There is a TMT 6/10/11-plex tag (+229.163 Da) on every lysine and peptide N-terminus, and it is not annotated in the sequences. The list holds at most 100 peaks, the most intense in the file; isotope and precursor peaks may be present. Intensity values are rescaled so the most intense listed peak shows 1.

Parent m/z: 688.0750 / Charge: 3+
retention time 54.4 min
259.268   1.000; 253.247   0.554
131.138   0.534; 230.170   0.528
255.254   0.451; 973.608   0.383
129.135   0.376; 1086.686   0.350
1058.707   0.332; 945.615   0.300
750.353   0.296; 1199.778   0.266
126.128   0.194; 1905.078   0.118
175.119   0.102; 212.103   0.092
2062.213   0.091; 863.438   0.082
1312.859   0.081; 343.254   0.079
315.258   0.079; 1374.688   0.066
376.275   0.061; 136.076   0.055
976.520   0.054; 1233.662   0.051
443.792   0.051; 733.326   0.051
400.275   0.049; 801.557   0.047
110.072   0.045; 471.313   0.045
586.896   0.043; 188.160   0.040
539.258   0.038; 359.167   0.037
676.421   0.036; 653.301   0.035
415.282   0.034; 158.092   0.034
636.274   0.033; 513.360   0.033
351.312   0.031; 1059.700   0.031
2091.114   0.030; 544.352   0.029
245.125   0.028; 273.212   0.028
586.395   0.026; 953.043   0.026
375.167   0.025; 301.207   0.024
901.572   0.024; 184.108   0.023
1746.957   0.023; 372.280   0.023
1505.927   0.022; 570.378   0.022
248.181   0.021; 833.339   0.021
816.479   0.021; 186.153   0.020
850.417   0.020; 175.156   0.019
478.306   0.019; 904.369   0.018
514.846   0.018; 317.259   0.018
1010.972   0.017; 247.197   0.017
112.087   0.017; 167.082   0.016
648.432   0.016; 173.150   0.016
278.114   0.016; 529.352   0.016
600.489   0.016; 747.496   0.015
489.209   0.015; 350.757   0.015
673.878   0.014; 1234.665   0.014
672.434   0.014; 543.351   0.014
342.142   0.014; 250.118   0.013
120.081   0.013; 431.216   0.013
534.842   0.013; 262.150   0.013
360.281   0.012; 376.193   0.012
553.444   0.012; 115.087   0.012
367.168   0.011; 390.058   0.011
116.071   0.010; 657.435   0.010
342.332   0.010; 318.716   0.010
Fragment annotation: {"175.119": "y1 +R", "262.150": "y2 +S", "376.193": "y3 +N", "539.258": "y4 +Y", "653.301": "y5 +N", "750.353": "y6 +P", "863.438": "y7 +L", "976.520": "y8 +L", "1233.662": "y11 +GSL", "343.254": "b1 +L", "350.757": "b2^2+ +K", "415.282": "b3^2+ +E", "443.792": "b4^2+ +G", "973.608": "b5 +S", "1086.686": "b6 +L", "1199.778": "b7 +L", "1312.859": "b8 +L", "158.092": "y1-17", "245.125": "y2-17", "359.167": "y3-17", "636.274": "y5-17", "733.326": "y6-17", "367.168": "y6-17^2+", "478.306": "b5-18^2+", "534.842": "b6-18^2+", "315.258": "a1", "801.557": "a3", "945.615": "a5", "2062.213": "p", "375.167": "int. PNY", "489.209": "int. PNYN", "112.087": "Imm-R-17", "136.076": "Imm-Y", "230.170": "tag ion", "126.128": "reporter", "129.135": "reporter", "131.138": "reporter", "1234.665": "y11 13C"}
Call: LKEGSLLLPNYNSR
P(correct): 50%
Other possibilities: IKEGSLLLPNYNSR - 50%
Leucine and isoleucine cannot be told apart here.

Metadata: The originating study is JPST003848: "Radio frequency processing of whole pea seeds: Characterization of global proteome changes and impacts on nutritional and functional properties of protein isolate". In terms of species, the sample is from Lathyrus oleraceus subsp. oleraceus. The sample: material: seed protein isolate. Proteolytic enzyme: trypsin. The experiment used Q Exactive as its mass spectrometer.